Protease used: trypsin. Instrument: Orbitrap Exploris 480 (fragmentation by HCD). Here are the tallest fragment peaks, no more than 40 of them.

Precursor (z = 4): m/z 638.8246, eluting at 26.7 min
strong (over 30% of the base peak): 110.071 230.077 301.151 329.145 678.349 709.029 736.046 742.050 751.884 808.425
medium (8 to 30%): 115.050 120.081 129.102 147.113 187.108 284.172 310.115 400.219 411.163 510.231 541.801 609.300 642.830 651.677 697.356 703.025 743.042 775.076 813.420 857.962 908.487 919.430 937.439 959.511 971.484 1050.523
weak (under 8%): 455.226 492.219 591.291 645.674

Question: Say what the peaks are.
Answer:
m/z 110.071: imm H
m/z 115.050: b2
m/z 120.081: imm F
m/z 129.102: y1-H2O
m/z 147.113: y1
m/z 230.077: b3
m/z 284.172: y2
m/z 301.151: a4
m/z 310.115: GDH internal
m/z 329.145: b4
m/z 411.163: GDHT internal
m/z 541.801: y9++
m/z 642.830: y11++
m/z 651.677: y17+++
m/z 678.349: y12++
m/z 709.029: y19+++
m/z 742.050: y20+++
m/z 751.884: y13++
m/z 775.076: y21+++
m/z 808.425: y14++
m/z 813.420: y22+++
m/z 857.962: y15++
m/z 908.487: y16++
m/z 919.430: b10-H2O
m/z 937.439: b10
m/z 1050.523: b11

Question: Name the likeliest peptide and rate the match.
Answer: GGDVVGDHTVIFASDGERLELTHK (prob. 0.99)

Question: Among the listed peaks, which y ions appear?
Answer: y1, y2, y9, y11, y12, y13, y14, y15, y16, y17, y19, y20, y21 and y22.

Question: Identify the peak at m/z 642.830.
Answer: What appears at m/z 642.830 is y11++, namely the last 11 residues (SDGERLELTHK), charge 2+.

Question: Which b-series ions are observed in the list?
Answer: b2, b3, b4, b10 and b11.

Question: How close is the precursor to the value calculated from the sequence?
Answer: By calculation the m/z is 638.8239, which means an error of +1.0 ppm.